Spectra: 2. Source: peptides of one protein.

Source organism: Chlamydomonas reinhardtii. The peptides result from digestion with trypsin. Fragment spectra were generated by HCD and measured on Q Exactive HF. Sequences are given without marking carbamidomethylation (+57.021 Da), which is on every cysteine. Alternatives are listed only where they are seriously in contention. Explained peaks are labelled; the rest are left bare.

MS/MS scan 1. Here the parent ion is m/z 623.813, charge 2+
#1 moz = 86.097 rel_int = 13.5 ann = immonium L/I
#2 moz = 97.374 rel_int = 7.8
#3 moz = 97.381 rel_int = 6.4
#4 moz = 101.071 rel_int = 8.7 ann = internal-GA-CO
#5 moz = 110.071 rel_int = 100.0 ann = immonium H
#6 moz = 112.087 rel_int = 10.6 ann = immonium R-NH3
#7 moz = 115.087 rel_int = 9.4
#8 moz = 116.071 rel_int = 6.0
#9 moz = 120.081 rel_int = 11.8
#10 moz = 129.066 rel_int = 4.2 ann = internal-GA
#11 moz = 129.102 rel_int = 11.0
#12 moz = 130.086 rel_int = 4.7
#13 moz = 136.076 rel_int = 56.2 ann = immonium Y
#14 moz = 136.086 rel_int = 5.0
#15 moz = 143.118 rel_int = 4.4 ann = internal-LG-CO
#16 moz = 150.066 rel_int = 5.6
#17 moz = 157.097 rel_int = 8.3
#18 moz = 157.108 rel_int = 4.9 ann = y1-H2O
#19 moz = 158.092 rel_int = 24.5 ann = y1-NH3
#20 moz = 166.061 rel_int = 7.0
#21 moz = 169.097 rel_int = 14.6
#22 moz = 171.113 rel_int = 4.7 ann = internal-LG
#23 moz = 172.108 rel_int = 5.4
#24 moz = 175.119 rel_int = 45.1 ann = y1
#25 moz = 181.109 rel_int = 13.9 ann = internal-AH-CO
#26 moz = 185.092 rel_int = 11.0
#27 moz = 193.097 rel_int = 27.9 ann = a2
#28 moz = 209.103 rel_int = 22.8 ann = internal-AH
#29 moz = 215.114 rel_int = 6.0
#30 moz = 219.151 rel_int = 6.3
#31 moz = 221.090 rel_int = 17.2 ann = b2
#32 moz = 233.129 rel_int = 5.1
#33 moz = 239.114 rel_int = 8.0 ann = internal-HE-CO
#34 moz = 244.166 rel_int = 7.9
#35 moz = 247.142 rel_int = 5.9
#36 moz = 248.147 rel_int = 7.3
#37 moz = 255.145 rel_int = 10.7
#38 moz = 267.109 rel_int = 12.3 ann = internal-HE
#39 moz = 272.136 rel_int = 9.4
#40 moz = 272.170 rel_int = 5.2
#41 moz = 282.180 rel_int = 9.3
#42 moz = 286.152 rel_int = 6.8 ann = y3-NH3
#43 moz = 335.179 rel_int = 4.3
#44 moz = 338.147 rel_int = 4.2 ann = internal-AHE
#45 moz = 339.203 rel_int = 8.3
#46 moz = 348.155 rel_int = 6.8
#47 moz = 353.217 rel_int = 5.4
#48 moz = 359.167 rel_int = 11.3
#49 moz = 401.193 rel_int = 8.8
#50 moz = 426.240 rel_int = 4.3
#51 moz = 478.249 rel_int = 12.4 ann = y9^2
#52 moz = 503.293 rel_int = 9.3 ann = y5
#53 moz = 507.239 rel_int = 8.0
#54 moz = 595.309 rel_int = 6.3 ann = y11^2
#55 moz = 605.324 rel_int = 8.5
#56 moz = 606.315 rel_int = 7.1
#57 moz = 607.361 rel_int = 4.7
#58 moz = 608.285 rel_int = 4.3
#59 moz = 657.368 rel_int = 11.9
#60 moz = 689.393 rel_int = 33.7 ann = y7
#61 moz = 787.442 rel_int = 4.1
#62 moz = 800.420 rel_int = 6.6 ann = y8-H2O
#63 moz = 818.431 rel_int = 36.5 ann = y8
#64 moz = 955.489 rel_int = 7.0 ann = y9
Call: GYAHESVSLGAR - 0.99

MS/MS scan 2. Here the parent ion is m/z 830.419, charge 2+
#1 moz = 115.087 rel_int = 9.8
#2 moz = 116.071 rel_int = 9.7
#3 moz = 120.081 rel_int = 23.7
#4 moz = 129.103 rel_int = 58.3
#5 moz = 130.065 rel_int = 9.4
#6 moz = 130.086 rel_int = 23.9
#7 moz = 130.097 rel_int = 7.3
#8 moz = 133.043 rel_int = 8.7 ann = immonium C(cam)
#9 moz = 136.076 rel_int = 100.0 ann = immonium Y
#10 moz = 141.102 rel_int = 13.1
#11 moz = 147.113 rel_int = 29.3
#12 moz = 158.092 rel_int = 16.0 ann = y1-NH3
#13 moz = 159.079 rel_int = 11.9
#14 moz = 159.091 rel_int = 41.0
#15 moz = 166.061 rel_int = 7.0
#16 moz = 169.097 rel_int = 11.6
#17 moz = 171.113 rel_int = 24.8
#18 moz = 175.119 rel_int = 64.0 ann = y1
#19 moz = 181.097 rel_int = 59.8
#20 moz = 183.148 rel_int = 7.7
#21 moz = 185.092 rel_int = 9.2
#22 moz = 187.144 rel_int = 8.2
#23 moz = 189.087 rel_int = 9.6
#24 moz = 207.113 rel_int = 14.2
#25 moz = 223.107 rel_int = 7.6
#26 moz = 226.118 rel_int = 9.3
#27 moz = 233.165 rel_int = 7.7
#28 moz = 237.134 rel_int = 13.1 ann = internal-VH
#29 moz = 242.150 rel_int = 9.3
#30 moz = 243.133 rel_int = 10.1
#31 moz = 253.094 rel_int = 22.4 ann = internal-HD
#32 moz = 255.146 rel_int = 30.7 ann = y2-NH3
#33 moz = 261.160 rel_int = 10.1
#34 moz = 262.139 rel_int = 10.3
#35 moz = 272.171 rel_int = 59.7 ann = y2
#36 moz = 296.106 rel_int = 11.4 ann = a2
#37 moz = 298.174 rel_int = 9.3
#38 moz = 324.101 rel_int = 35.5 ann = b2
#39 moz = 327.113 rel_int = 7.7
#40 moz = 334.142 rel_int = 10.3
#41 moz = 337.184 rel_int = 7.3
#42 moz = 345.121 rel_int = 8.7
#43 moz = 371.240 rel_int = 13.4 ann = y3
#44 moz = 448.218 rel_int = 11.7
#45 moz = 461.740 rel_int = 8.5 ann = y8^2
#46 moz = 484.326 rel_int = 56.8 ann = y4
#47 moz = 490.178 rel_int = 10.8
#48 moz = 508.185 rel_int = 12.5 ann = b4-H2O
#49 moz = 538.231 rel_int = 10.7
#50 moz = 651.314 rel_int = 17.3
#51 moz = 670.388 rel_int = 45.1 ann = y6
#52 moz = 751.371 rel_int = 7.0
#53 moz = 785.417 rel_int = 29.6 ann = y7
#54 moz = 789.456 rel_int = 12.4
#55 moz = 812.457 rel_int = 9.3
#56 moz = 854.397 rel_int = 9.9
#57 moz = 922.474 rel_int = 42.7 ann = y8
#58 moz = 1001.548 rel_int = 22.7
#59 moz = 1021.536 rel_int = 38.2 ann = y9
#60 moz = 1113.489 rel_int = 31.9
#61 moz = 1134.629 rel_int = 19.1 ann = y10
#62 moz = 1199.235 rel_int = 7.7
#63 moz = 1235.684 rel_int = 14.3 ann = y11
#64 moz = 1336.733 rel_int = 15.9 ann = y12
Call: YCTTIVHDADLVPR - 0.99

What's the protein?
Fungal lipase-type domain-containing protein (CHLRE_09g390615v5, A0A2K3DE56).

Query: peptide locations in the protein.
GYAHESVSLGAR (221-232), YCTTIVHDADLVPR (322-335).

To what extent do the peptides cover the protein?
26 of 483 amino acid residues (5%).